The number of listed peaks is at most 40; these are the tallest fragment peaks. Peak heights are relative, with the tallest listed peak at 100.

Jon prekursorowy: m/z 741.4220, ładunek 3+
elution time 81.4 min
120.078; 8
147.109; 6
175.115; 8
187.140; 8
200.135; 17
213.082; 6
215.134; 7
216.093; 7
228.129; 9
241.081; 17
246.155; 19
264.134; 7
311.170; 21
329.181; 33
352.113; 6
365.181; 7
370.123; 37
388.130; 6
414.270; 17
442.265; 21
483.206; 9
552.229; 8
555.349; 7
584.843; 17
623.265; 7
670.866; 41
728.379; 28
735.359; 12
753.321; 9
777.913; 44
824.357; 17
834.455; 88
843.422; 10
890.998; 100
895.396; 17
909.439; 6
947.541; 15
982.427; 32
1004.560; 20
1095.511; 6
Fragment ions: 246.155 y2 +AR; 584.843 y10++; 670.866 y12++ +GD; 728.379 y13++ +D; 777.913 y14++ +V; 834.455 y15++ +L; 890.998 y16++ +I; 947.541 y17++ +I; 1004.560 y18++ +N; 329.181 b3 +LTN; 442.265 b4 +I; 555.349 b5 +I; 311.170 b3-H2O; 414.270 a4
Proposed sequence: LTNIILVDGDLQRPTVVEAR
Est. probability: 90%
Runners-up: none in contention
Chemical formula: C97H168N28O31
Calculated mass: 2221.2430 Da
Mass error: +0.5 ppm
Cleavages seen: 9 of 19
Source protein: Uncharacterized protein (Mp_4g05140, A0AAF6B6J3)
Protein positions: 841-860

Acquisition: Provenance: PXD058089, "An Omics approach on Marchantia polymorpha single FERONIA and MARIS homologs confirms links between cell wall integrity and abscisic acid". The material is from Marchantia polymorpha. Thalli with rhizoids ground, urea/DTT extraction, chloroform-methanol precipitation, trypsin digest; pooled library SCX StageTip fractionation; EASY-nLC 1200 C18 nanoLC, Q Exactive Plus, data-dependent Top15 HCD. Sample details: run type: fraction series; material: thallus with rhizoids; pooled conditions: Tak-1, Tak-2, Mpfer-1, Mpmri-1; extract: strong cation exchange fractionation; fraction: SCX fraction 8. Digest: trypsin. How were the spectra acquired? On Q Exactive Plus, using HCD.